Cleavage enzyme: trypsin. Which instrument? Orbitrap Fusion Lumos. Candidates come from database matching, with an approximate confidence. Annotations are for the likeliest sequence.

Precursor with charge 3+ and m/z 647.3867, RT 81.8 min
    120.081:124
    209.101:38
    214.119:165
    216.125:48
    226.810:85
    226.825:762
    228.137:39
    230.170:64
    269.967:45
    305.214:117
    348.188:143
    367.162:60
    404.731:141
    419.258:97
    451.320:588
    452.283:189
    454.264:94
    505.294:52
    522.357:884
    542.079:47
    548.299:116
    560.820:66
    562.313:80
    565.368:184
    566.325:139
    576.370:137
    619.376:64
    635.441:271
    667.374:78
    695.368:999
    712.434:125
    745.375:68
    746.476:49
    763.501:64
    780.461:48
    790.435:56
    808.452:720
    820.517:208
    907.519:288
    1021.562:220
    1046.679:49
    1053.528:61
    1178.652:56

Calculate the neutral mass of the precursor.
1939.138 Da; that is (m/z − 1.00728) times 3.

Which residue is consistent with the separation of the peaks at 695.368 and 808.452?
Taking the difference yields 113.084, in agreement with leucine or isoleucine (L/I), residue mass 113.084.

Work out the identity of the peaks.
[(451.320, "y1 +K(+304.21)"), (522.357, "y2 +A"), (635.441, "y3 +L"), (763.501, "y4 +Q"), (820.517, "y5 +G"), (419.258, "b1 +(+304.21)-N"), (566.325, "b2 +F"), (695.368, "b3 +E"), (808.452, "b4 +I"), (907.519, "b5 +V"), (1021.562, "b6 +N"), (746.476, "y4-NH3"), (790.435, "b4-H2O"), (667.374, "a3"), (780.461, "a4"), (214.119, "int VN"), (120.081, "imm. F"), (305.214, "whole tag")]

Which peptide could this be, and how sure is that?
(+304.21)-NFEIVNVGQLAK(+304.21) (prob. 99%)

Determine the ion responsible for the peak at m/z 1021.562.
The peak at m/z 1021.562 is b6: the first 6 residues (NFEIVN), charge 1+.

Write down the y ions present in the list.
y1, y2, y3, y4 and y5.

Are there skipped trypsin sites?
No site was missed.

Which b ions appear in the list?
b1, b2, b3, b4, b5 and b6.